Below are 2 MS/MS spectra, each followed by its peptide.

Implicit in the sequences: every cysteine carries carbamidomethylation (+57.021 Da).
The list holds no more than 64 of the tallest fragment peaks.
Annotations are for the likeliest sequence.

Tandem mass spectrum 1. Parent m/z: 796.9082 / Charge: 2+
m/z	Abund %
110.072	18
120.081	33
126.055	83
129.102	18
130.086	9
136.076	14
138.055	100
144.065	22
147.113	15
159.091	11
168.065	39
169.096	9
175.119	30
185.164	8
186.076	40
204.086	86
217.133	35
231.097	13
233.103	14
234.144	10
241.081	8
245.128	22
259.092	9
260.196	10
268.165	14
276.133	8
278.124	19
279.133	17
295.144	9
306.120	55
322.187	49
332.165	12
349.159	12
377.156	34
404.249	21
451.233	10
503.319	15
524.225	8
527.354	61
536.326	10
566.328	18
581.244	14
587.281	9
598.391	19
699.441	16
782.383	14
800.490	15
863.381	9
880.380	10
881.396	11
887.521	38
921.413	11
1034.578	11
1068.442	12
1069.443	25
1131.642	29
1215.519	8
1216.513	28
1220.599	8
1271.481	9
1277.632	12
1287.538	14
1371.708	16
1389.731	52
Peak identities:
ion	m/z
immonium F	120.081
y1-18	129.102
y1-17	130.086
ox HexNAc fragment	138.055
ox HexNAc fragment	144.065
y1	147.113
ox HexNAc-2H2O	168.065
AP internal	169.096
ox HexNAc-H2O	186.076
ox HexNAc	204.086
PF-28 internal	217.133
a2	231.097
b2-18	241.081
PF internal	245.128
b2	259.092
y2	260.196
PAV internal	268.165
y5	527.354
y11(2+)	566.328
y6	598.391
y7	699.441
y8	800.490
b8	863.381
y9	887.521
y10	1034.578
y11	1131.642
Y0	1389.731
Rank 1: EEPFSTTAPAVIK, carrying O-linked sugar of composition HexNAc1 (+203.079 Da) at an undetermined site - 90%

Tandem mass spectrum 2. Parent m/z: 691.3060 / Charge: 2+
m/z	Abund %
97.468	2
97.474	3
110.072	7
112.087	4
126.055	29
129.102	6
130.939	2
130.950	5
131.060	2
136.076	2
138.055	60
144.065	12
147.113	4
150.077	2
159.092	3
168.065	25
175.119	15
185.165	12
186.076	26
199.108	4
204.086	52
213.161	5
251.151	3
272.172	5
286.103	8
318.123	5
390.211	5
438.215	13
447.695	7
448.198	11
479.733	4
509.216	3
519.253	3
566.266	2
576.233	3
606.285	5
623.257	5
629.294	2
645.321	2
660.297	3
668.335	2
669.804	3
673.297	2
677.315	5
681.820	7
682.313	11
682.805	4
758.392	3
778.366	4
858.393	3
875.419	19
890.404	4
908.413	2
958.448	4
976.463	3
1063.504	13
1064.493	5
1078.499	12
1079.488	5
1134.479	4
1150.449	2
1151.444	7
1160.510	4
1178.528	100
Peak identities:
ion	m/z
immonium R-17	112.087
ox HexNAc fragment	138.055
ox HexNAc fragment	144.065
ox HexNAc-2H2O	168.065
y1	175.119
ox HexNAc-H2O	186.076
TP internal	199.108
ox HexNAc	204.086
b3-18	286.103
y3	390.211
y8(2+)	438.215
y9-18(2+)	479.733
y4	519.253
y5	606.285
y6-17	660.297
y6	677.315
y7	778.366
y8-17	858.393
y8	875.419
y9-18	958.448
y9	976.463
y10	1063.504
Y0	1178.528
Rank 1: DSTPTASESQR and O-linked sugar of composition HexNAc1 (+203.079 Da), position not fixed by the fragments - 90%

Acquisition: Sample species: Mus musculus. Conditions of this sample: genotype: wild type. Cleavage enzyme: trypsin. Acquisition: HCD on Q Exactive Plus.